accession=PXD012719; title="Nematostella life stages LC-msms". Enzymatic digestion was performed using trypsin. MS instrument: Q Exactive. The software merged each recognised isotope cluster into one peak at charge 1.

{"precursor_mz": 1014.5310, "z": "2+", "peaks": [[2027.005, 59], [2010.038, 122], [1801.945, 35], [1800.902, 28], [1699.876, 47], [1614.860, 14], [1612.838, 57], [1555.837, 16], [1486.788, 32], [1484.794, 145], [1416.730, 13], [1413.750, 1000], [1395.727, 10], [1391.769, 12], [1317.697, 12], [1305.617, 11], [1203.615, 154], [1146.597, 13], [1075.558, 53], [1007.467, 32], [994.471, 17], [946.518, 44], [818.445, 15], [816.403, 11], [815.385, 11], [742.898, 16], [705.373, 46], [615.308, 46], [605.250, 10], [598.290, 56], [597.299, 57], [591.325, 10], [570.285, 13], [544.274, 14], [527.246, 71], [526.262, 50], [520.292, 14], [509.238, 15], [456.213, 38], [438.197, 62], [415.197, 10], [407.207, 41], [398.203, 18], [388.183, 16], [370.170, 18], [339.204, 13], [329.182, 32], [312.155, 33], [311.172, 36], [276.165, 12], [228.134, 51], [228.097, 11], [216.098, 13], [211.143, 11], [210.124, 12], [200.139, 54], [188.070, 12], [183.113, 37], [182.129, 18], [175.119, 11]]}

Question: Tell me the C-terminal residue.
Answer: Arginine (R).

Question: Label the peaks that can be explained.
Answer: 175.119 is y(1), 276.165 is y(2), 407.207 is y(3), 520.292 is y(4), 591.325 is y(5), 705.373 is y(6), 818.445 is y(7), 946.518 is y(8), 1075.558 is y(9), 1146.597 is y(10), 1203.615 is y(11), 1413.750 is y(13), 1484.794 is y(14), 742.898 is y(14)(2+), 1555.837 is y(15), 1612.838 is y(16), 1699.876 is y(17), 1800.902 is y(18), 228.134 is b(2), 329.182 is b(3), 544.274 is b(6), 615.308 is b(7), 1395.727 is y(13)-H2O, 210.124 is b(2)-H2O, 311.172 is b(3)-H2O, 312.155 is b(3)-NH3, 398.203 is b(4)-H2O, 456.213 is b(5)-NH3, 526.262 is b(6)-H2O, 527.246 is b(6)-NH3, 597.299 is b(7)-H2O, 598.290 is b(7)-NH3, 200.139 is a(2), 211.143 is internal-PL, 216.098 is internal-SGA, 339.204 is internal-APLG

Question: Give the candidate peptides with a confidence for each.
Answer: QVTSGAAPLGAEQINALMTR
Reliability: high, 99%

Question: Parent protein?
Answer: Luciferin 4-monooxygenase (NEMVEDRAFT_v1g234286, A7RP51), residues 297 to 316.

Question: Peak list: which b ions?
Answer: b2, b3, b6 and b7.